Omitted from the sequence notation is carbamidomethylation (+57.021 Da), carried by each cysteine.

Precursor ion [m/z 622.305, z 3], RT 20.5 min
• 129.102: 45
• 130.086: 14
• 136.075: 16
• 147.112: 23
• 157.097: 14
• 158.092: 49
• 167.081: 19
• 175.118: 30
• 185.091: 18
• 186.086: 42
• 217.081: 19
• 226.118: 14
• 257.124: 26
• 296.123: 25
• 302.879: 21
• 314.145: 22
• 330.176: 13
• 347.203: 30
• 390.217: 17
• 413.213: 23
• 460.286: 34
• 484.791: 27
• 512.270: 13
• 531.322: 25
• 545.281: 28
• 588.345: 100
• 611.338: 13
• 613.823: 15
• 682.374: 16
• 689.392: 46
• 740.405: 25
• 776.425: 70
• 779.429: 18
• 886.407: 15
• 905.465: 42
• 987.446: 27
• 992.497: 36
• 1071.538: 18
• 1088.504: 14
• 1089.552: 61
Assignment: NAAGVFSEPSESTGAITAR
Confidence in the match: confident
PTMs: none
Elemental formula: C78H125N23O30
Explained intensity: 72%
Bonds covered: 14 of 18
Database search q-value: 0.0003
Measured neutral mass: 1863.893 Da
Assignments: 129.102 internal GV-CO | 157.097 internal GV | 158.092 a2+ | 167.081 internal PS-H2O | 175.118 y1+ | 185.091 internal PS | 186.086 b2+ | 217.081 internal SE | 257.124 b3+ | 314.145 b4+ | 330.176 y3-NH3+ | 347.203 y3+ | 413.213 b5+ | 460.286 y4+ | 531.322 y5+ | 545.281 y11++ | 588.345 y6+ | 689.392 y7+ | 776.425 y8+ | 905.465 y9+ | 992.497 y10+ | 1071.538 y11-H2O+ | 1089.552 y11+

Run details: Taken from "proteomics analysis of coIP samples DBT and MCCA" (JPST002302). The sample analysed here came from Mus musculus. Conditions of this sample: genotype: wild type; treatment: anti-MCCA antibody pull-down. enzyme=trypsin. How were the spectra acquired? On Q Exactive, using HCD.